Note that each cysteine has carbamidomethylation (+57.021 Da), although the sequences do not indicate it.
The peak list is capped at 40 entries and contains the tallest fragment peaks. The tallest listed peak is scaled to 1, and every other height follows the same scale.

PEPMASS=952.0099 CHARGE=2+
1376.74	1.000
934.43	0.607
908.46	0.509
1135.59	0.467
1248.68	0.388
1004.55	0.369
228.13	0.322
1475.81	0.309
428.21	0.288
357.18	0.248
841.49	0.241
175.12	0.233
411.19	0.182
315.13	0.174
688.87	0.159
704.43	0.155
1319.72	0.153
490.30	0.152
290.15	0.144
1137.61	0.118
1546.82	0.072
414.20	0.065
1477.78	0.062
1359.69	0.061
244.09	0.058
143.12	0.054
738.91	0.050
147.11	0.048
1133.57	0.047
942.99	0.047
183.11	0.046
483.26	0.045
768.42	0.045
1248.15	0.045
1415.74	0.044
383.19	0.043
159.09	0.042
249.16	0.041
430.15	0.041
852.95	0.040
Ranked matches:
#1 LNEAVGALMYHTITLTR - confident, 99%
Mods: none; Chemical formula: C84H139N23O25S; Calculated mass: 1902.0033 Da; Share of listed intensity explained: 71%; Cleavages seen: 12 of 16; Protein match: C-terminal-binding protein 1 (CTBP1, Q13363)
Peak assignments: [(1376.74, "y12"), (1135.59, "y9"), (1248.68, "y10"), (1004.55, "y8"), (228.13, "b2"), (1475.81, "y13"), (428.21, "b4"), (357.18, "b3"), (841.49, "y7"), (175.12, "y1"), (411.19, "b4-NH3"), (315.13, "internal NEA"), (688.87, "y12 2+"), (704.43, "y6"), (1319.72, "y11"), (490.30, "y4"), (414.20, "internal NEAV"), (1359.69, "y12-NH3"), (244.09, "internal NE"), (942.99, "precursor-H2O 2+"), (768.42, "b8")]

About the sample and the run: Sample organism: Homo sapiens. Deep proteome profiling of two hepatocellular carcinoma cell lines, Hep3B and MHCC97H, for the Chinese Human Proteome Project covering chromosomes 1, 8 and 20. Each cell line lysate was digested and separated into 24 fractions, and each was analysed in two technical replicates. Conditions of this sample: run type: fraction series; strain: Hep3B; material: cells; health: hepatocellular carcinoma; method: Q Exactive, data-dependent LC-MS/MS; fraction: fraction 21. Fragmentation used: HCD.